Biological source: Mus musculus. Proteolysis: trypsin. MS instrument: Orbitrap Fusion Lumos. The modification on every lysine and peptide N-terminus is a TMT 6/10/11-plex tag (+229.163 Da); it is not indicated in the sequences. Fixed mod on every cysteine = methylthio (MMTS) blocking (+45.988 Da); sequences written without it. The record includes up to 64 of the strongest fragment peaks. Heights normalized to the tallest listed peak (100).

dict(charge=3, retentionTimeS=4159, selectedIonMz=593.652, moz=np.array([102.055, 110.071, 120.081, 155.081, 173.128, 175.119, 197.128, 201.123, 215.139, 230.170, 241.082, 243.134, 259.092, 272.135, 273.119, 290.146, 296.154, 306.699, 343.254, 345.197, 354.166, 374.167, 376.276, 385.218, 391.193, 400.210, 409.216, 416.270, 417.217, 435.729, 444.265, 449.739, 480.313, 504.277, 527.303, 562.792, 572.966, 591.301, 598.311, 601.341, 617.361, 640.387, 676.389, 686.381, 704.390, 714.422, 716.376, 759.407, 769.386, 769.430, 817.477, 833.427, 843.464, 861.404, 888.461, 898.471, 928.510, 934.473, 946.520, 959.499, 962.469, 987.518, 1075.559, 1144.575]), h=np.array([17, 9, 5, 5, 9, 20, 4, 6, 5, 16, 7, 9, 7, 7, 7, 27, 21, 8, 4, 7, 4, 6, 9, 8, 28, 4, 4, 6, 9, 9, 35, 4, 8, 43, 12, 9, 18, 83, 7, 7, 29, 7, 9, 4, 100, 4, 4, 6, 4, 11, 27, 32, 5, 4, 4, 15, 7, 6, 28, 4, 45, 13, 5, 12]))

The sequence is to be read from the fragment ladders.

Precursor: m/z 593.652; charge: 3+; neutral mass: 1777.934 Da.

y-ion ladder, read starting at the C-terminus, from H2O plus a proton (19.018):
y1 175.119: +156.101 = R
y2 290.146: +115.027 = a gap consistent with D
y3 391.193: +101.047 = T
y4 504.277: +113.084 = L/I
y5 617.361: +113.084 = L/I
y7 817.477: +200.116 = a gap that may be L/I + S, or T + V (this step gives no order)
y8 946.520: +129.043 = E
Spacing between the final y ion and MH+: 832.42 = an unassigned stretch

Beginning at a proton (1.007), read the b ions from the N-terminus:
b1 345.197: +344.190 = D with the terminal +229.16
b2 444.265: +99.068 = V
b3 591.301: +147.036 = M(+15.99)
b4 704.390: +113.089 = L/I
b5 833.427: +129.037 = E
b6 962.469: +129.042 = E
b7 1075.559: +113.090 = L/I

b 1075.559 plus y 617.361 differs from the neutral mass plus two protons by 87.03 = S

That gives DVM(ox)LEELSLLT[gap 115.027]R; these steps do not settle the rest. Any L could be I.

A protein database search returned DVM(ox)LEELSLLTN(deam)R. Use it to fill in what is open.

115.027 = N(deam) (calculated 115.027)
The peptide's calculated mass is 1777.933 Da.

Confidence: confident
Peak annotations:
704.390 b4
591.301 b3
962.469 b6
504.277 y4
444.265 b2
833.427 b5
617.361 y5
391.193 y3
946.520 y8
817.477 y7
290.146 y2
175.119 y1
102.055 Imm-E
230.170 tag ion
898.471 b6-CH4SO
527.303 b3-CH4SO
1144.575 b8-H2O
769.430 b5-CH4SO
243.134 LE internal
173.128 LS-CO internal
676.389 a4
272.135 y2-H2O
241.082 EE-H2O internal
259.092 EE internal
640.387 b4-CH4SO
928.510 y8-H2O
273.119 y2-NH3
345.197 b1
934.473 a6
201.123 LS internal
416.270 a2
374.167 y3-NH3
1075.559 b7
215.139 LT internal
197.128 LT-H2O internal